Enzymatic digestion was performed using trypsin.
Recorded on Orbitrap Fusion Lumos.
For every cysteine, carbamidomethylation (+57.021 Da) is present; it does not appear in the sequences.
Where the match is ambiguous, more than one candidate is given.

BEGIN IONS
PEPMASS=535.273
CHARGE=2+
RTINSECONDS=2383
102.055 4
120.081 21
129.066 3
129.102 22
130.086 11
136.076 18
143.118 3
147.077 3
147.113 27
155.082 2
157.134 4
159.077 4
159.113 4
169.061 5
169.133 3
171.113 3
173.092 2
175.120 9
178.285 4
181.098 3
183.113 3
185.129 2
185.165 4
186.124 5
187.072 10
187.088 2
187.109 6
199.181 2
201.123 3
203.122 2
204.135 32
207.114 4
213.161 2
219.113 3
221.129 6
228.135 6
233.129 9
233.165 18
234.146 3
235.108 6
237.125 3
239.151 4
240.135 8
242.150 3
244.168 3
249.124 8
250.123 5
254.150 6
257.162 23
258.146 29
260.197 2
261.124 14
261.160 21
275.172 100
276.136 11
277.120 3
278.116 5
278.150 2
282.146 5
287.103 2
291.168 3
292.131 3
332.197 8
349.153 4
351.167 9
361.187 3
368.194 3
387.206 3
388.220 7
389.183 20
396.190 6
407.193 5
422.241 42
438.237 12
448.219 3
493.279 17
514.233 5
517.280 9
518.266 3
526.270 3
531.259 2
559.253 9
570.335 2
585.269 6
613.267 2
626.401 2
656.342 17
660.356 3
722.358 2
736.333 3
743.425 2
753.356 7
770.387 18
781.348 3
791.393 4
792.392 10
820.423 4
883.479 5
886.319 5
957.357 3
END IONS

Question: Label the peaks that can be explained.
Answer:
147.11: y1 +K
275.17: y2 +Q
422.24: y3 +F
493.28: y4 +A
656.34: y5 +Y
770.39: y6 +N
187.07: b2 +EG
129.10: y1-H2O
130.09: y1-NH3
257.16: y2-H2O
258.15: y2-NH3
753.36: y6-NH3
169.06: b2-H2O
282.15: b3-H2O
396.19: b4-H2O
559.25: b5-H2O
102.06: a1
159.08: a2
526.27: p-H2O^2
143.12: int(GL-CO)
171.11: int(GL)
207.11: int(YA-CO)
219.11: int(AF)
228.14: int(LN)
235.11: int(YA)
276.14: int(FQ)
278.12: int(NY)
349.15: int(NYA)
448.22: int(GLNY)
120.08: immonium F
136.08: immonium Y

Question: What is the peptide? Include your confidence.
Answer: EGLNYAFQK 99%

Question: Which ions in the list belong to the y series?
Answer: y1, y2, y3, y4, y5 and y6.

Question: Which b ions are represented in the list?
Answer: b2.

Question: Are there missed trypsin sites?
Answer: It has none.

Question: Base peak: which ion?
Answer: What appears at m/z 275.172 is y2, namely the last 2 residues (QK), charge 1+.